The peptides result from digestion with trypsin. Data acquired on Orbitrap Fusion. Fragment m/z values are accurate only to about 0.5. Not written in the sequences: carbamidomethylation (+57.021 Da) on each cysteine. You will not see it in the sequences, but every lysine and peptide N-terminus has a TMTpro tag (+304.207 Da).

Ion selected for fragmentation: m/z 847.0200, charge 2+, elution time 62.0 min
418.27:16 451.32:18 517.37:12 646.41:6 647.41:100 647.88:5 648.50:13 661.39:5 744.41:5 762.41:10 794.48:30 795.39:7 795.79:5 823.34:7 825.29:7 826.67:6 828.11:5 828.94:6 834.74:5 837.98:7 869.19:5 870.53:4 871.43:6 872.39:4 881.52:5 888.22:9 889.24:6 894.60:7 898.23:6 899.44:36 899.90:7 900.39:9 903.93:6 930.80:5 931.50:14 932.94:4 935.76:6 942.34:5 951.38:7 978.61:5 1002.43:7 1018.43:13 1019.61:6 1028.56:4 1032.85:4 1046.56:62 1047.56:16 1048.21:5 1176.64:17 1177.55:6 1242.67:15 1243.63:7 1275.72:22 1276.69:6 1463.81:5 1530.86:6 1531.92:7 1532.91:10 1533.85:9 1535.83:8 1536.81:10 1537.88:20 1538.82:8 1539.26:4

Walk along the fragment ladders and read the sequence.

The precursor at m/z 847.0200, charge 2+, has a neutral mass of 1692.025 Da.

y fragments, read from the C-terminus, starting with one water and one proton (19.018):
y1 451.32: +432.30 = K(+304.21)
y3 647.41: +196.09 = tentatively P + V, order unknown
y4 794.48: +147.07 = F
y5 931.50: +137.02 = H
y(n) 1176.64: +245.14 = tentatively M + N, order unknown
y(n) 1275.72: +99.08 = V
The gap from the last y ion to the whole peptide (MH+) is 417.31, which corresponds to L/I with the terminal +304.21

We read the b series from the N-terminus, starting from a proton (1.007):
b1 418.27: +417.26 = L/I with the terminal +304.21
b2 517.37: +99.10 = V
b4 661.39: +144.02 = tentatively G + S, order unknown
b5 762.41: +101.02 = T
b6 899.44: +137.03 = H
b7 1046.56: +147.12 = F
b9 1242.67: +196.11 = tentatively P + V, order unknown
Step from the last b ion to MH+ less water: 432.35 = K(+304.21)

From these steps alone: LV{144.02}THF{196.11}K. L = Leu or Ile.

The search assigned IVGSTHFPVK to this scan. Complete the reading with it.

144.02 = GS (calculated 144.053)
196.11 = PV (calculated 196.121)
Total: 1692.022 Da calculated, 1692.025 Da from the precursor.

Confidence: very strong
Peaks accounted for:
mz,ion
418.27,b1
451.32,y1
517.37,b2
647.41,y3
661.39,b4
744.41,b5-H2O
762.41,b5
794.48,y4
795.39,y4 isotope
837.98,parent-H2O²⁺
881.52,b6-H2O
899.44,b6
931.50,y5
1028.56,b7-H2O
1046.56,b7
1047.56,b7 isotope
1176.64,y8
1177.55,y8 isotope
1242.67,b9
1243.63,b9 isotope
1275.72,y9
1276.69,y9 isotope